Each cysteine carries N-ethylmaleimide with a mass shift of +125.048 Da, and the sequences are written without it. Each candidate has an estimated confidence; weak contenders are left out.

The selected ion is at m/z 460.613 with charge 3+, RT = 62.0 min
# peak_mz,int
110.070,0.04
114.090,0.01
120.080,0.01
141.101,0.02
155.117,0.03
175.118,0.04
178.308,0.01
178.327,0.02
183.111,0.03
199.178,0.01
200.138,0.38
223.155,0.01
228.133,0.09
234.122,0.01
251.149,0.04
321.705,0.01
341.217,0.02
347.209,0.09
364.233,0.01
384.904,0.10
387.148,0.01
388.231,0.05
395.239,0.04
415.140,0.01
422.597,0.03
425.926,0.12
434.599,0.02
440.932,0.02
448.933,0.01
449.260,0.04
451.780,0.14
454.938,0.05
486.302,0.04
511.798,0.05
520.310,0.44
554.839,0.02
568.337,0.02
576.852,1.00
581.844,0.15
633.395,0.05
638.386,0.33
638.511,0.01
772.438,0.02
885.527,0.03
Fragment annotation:
576.852	y9^2+
520.310	y8^2+
200.138	a2
451.780	y7^2+
384.904	y9^3+
228.133	b2
347.209	y8^3+
633.395	y10^2+
511.798	y8-NH3^2+
454.938	p-NH3^3+
251.149	internal-LH
175.118	y1
110.070	Imm-H
395.239	y6^2+
486.302	y4
422.597	y10^3+
885.527	y7-NH3
568.337	y9-NH3^2+
772.438	y6-NH3
341.217	b3
364.233	internal-ILH
120.080	Imm-F
223.155	internal-LH-CO
321.705	y5^2+
Proposed peptide: NILHLFRPLTR
ID confidence: 99%
Formula: C64H106N20O14
Intensity explained: 75%
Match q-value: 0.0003
Order not fixed by the main ion series: P8-T10

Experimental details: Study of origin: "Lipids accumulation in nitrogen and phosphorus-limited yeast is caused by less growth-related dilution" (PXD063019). The study covers Yarrowia lipolytica and Rhodotorula toruloides. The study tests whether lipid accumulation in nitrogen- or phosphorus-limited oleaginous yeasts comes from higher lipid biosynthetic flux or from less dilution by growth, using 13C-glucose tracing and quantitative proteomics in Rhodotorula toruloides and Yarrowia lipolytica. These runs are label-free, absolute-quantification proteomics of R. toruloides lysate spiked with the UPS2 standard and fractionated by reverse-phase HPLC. Conditions of this sample: strain: IFO0880; material: cells; method: label-free data-dependent acquisition, Orbitrap Fusion Lumos. The sample was digested using trypsin. Fragmentation: HCD.